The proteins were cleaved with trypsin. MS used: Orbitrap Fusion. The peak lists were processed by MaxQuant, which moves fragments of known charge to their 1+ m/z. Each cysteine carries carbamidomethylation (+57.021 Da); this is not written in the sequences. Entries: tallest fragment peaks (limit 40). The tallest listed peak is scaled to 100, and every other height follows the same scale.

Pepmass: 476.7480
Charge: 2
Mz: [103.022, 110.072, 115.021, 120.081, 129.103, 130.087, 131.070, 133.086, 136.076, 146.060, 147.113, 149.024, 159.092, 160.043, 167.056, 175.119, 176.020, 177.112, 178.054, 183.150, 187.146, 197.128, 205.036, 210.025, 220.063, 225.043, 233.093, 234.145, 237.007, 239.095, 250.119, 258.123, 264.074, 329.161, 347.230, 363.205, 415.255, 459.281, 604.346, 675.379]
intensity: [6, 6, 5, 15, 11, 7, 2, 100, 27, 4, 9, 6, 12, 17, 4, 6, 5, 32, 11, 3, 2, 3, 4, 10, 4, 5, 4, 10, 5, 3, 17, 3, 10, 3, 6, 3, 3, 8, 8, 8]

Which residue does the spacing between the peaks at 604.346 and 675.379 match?
Here the gap is 71.033, a match for alanine (A) with its residue mass of 71.037.

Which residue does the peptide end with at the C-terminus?
K (lysine).

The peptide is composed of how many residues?
It has 8 residues.

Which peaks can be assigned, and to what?
- y1-H2O, 129.10
- y1-NH3, 130.09
- Y immonium, 136.08
- y1, 147.11
- W immonium, 159.09
- y2, 234.15
- a2, 250.12
- int AAW, 329.16
- y3, 347.23
- y5, 604.35
- y6, 675.38

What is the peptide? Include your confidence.
NYAAWLSK (prob. 0.98)

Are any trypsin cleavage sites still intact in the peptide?
No missed cleavages.

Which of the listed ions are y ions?
y1, y2, y3, y5 and y6.